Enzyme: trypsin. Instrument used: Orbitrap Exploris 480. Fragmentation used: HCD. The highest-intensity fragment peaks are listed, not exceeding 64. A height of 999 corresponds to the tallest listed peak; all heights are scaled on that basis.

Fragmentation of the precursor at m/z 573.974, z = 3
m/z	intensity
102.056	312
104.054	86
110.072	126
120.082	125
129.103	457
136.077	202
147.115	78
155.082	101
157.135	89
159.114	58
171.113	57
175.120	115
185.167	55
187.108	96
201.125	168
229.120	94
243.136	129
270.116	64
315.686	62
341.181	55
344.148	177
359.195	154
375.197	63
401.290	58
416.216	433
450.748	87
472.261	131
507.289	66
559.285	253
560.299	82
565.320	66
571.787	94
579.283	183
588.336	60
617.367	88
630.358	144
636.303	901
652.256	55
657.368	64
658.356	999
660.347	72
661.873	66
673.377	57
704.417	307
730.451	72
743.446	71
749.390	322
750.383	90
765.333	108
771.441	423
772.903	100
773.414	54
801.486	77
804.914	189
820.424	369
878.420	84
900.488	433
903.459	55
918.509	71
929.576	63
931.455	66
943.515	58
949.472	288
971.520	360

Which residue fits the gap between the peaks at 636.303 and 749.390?
Gap: 113.087 | Match: leucine or isoleucine (L/I) | Residue mass: 113.084

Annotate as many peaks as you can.
147.115 [y_1 +K], 359.195 [y_3 +PD], 416.216 [y_4 +G], 579.283 [y_5 +Y], 636.303 [y_6 +G], 749.390 [y_7 +L], 375.197 [y_7 2+], 820.424 [y_8 +A], 949.472 [y_9 +E], 472.261 [b_4], 559.285 [b_5 +S], 658.356 [b_6 +V], 771.441 [b_7 +I], 900.488 [b_8 +E], 450.748 [b_8 2+], 971.520 [b_9 +A], 129.103 [y_1-H2O], 341.181 [y_3-H2O], 931.455 [y_9-H2O], 630.358 [a_6], 743.446 [a_7], 155.082 [int GP], 159.114 [int SV-CO], 171.113 [int LG], 187.108 [int SV], 201.125 [int LD-CO], 229.120 [int LD], 243.136 [int IE], 102.056 [imm. E], 136.077 [imm. Y]

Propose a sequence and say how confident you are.
SRLDSVIEALGYGPDK
Estimated probability: 99%

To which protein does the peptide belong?
DUF2089 domain-containing protein (DEACI_0704, A0A8S0Y1X3), residues 76 to 91.